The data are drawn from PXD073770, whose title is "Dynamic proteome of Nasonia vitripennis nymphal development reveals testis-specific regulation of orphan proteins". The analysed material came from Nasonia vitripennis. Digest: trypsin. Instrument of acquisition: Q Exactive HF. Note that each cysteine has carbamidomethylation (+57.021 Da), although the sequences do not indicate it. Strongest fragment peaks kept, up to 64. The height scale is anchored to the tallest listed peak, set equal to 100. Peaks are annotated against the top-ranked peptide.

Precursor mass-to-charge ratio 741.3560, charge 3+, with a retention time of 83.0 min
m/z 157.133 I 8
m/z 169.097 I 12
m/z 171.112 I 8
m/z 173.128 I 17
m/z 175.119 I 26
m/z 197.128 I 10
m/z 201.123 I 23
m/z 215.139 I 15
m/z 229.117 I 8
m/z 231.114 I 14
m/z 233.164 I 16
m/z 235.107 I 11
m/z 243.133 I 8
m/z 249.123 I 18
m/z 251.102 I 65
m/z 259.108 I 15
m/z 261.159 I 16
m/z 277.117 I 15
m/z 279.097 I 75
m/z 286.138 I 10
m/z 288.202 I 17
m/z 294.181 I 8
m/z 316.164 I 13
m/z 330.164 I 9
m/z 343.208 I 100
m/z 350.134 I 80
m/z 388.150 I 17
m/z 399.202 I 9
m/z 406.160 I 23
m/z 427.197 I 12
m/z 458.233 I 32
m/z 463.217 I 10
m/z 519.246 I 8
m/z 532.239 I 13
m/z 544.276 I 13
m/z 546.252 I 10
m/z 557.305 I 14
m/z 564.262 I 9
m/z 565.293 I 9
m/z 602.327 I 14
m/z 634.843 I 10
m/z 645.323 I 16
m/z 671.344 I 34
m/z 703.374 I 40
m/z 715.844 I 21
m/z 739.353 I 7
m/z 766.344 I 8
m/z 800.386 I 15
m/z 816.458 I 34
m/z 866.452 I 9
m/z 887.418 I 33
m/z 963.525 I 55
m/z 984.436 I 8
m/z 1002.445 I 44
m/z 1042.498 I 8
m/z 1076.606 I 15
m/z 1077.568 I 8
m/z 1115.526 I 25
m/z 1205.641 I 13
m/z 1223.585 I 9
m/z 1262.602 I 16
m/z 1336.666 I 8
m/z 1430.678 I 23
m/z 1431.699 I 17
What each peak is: 175.12 [y1+]; 343.21 [y3+]; 458.23 [y4+]; 557.31 [y5+]; 671.34 [y6+]; 800.39 [y7+]; 887.42 [y8+]; 1002.45 [y9+]; 1115.53 [y10+]; 1262.60 [y11+]; 1430.68 [y13+]; 715.84 [y13++]; 279.10 [b2+]; 350.13 [b3+]; 463.22 [b4+]; 564.26 [b5+]; 984.44 [y9-H2O+]; 546.25 [b5-H2O+]; 645.32 [b6-H2O+]; 251.10 [a2+]; 169.10 [int(PA)]; 173.13 [int(TV-CO)]; 197.13 [int(IT-H2O)]; 201.12 [int(TV)]; 215.14 [int(IT)]; 229.12 [int(VE)]; 233.16 [int(FL-CO)]; 235.11 [int(YA)]; 261.16 [int(FL)]; 316.16 [int(PAF)]; 330.16 [int(TVE)]; 544.28 [int(PAFLD)]
Peptide candidates:
  DYAITVEPAFLDSENVDPAR [99%]
Molecular formula: C98H148N24O35
Calculated mass: 2221.0539 Da
Precursor error: -3.5 ppm
Share of listed intensity explained: 64%
Bonds covered: 15 of 19
Protein match: Tripeptidyl-peptidase 2 (100122357, A0A7M7IQV3)
Taxon: Nasonia vitripennis
Measured neutral mass: 2221.046 Da
Residues whose order the peaks leave open: D1-Y2, V6-E7, P8-A9, P18-A19